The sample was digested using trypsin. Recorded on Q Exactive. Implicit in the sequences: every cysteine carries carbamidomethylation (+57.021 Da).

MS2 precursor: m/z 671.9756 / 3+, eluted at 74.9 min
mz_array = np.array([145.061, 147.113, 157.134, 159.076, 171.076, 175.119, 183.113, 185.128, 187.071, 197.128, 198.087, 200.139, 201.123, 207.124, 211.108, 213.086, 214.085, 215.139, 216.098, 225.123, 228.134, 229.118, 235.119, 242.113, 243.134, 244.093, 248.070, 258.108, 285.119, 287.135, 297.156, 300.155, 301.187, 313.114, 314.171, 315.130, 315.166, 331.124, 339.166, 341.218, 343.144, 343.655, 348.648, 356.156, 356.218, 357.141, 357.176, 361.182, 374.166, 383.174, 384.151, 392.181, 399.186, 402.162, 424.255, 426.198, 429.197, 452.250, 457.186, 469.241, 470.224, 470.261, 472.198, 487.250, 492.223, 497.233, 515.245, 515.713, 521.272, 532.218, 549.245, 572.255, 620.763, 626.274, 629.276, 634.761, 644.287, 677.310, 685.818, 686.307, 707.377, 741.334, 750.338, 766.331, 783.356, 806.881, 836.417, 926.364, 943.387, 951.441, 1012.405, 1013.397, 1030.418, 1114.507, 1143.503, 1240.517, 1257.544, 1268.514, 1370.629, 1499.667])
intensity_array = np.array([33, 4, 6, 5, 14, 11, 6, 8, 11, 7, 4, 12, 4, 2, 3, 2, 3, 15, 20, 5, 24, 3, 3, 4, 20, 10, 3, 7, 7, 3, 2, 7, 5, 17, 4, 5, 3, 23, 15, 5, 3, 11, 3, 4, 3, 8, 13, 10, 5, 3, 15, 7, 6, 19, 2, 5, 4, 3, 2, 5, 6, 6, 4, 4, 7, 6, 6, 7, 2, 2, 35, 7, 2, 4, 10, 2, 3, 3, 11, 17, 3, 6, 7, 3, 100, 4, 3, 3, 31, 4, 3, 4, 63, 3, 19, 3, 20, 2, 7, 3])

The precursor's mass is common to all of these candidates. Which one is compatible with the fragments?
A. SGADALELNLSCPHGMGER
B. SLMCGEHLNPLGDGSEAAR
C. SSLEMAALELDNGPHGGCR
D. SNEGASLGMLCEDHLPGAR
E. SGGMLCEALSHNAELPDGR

It's A: SGADALELNLSCPHGMGER. The counts of b and y ions that match are 27 for A, 3 for B, 2 for C, 2 for D and 6 for E.

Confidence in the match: high
Fragment annotation: 145.061 [b2]; 157.134 [internal-AL-CO]; 159.076 [internal-AD-CO]; 175.119 [y1]; 183.113 [internal-LS-H2O]; 185.128 [internal-AL]; 187.071 [internal-AD]; 198.087 [b3-H2O]; 200.139 [internal-LN-CO]; 201.123 [internal-LS]; 207.124 [internal-PH-CO]; 215.139 [internal-LE-CO]; 216.098 [b3]; 225.123 [internal-LE-H2O]; 228.134 [internal-LN]; 235.119 [internal-PH]; 243.134 [internal-LE]; 244.093 [internal-GAD]; 248.070 [internal-SC]; 258.108 [internal-ADA]; 287.135 [y2-NH3]; 297.156 [internal-NLS-H2O]; 300.155 [internal-DAL]; 313.114 [b4-H2O]; 314.171 [internal-ALE]; 315.130 [internal-GADA]; 315.166 [internal-NLS]; 331.124 [b4]; 339.166 [internal-ELN-H2O]; 341.218 [internal-LNL]; 343.655 [y6(2+)]; 356.218 [internal-LEL]; 357.176 [internal-ELN]; 361.182 [y3]; 374.166 [a5]; 383.174 [y7-H2O(2+)]; 384.151 [b5-H2O]; 392.181 [y7(2+)]; 402.162 [b5]; 429.197 [internal-DALE]; 470.261 [internal-LELN]; 472.198 [y8(2+)]; 487.250 [a6]; 492.223 [y4]; 497.233 [b6-H2O]; 515.245 [b6]; 515.713 [y9(2+)]; 532.218 [y5-NH3]; 549.245 [y5]; 572.255 [y10(2+)]; 620.763 [y11-NH3(2+)]; 626.274 [b7-H2O]; 629.276 [y11(2+)]; 644.287 [b7]; 677.310 [y12-NH3(2+)]; 685.818 [y12(2+)]; 686.307 [y6]; 741.334 [y13-H2O(2+)]; 750.338 [y13(2+)]; 766.331 [y7-NH3]; 783.356 [y7]; 806.881 [y14(2+)]; 926.364 [y8-NH3]; 943.387 [y8]; 1012.405 [y9-H2O]; 1013.397 [y9-NH3]; 1030.418 [y9]; 1143.503 [y10]; 1240.517 [y11-NH3]; 1257.544 [y11]; 1370.629 [y12]; 1499.667 [y13]